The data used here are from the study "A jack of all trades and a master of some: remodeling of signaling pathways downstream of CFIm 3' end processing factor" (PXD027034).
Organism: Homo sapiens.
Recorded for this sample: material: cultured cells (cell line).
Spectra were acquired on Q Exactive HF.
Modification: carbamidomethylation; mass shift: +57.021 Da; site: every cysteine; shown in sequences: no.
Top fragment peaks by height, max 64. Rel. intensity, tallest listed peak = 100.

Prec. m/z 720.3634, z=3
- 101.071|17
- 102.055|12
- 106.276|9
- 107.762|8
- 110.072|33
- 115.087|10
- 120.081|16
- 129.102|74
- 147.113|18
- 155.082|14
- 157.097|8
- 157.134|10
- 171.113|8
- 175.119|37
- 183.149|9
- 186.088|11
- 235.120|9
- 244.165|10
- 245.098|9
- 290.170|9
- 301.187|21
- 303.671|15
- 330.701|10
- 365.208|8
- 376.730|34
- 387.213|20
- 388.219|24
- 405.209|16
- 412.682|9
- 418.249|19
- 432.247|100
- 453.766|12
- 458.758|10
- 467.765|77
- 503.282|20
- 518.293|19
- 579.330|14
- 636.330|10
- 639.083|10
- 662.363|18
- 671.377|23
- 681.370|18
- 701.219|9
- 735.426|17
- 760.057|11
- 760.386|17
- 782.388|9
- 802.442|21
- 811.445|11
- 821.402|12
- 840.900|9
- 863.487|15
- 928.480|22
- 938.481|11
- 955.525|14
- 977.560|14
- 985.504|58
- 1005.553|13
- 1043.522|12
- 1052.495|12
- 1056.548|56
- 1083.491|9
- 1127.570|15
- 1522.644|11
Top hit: RAHLTVGQAAAGGS(+79.97)GNLLTER
Confidence: 99%
Molecular formula: C86H148N31O32P | Calculated monoisotopic mass: 2158.0644 Da | Precursor error: +1.8 ppm | Share of listed intensity explained: 58% | Cleavages seen: 11 of 20 | Protein match: Plakophilin-2 (PKP2, Q99959) | Protein positions: 316-336 | Taxon: Homo sapiens | Neutral mass: 2158.068 Da | Residues the ladder does not order: R1-H3, L4-T5, V6-G7, G12-S14, G15-L17, T19-E20
Annotation:
y1 175.119
y3 405.209
y4 518.293
y7 802.442
y10 1083.491
b3 365.208
b5 579.330
b5^2 290.170
b7 735.426
b8 863.487
b8^2 432.247
b9^2 467.765
b10 1005.553
b10^2 503.282
b17^2 821.402
y10-H3PO4 985.504
y11-H3PO4 1056.548
y12-H3PO4 1127.570
b6-H2O^2 330.701
b9-H2O^2 458.758
a10 977.560
internal VG-CO 129.102
internal VG 157.097
internal GQ 186.088
imm. Q 101.071
imm. E 102.055
imm. H 110.072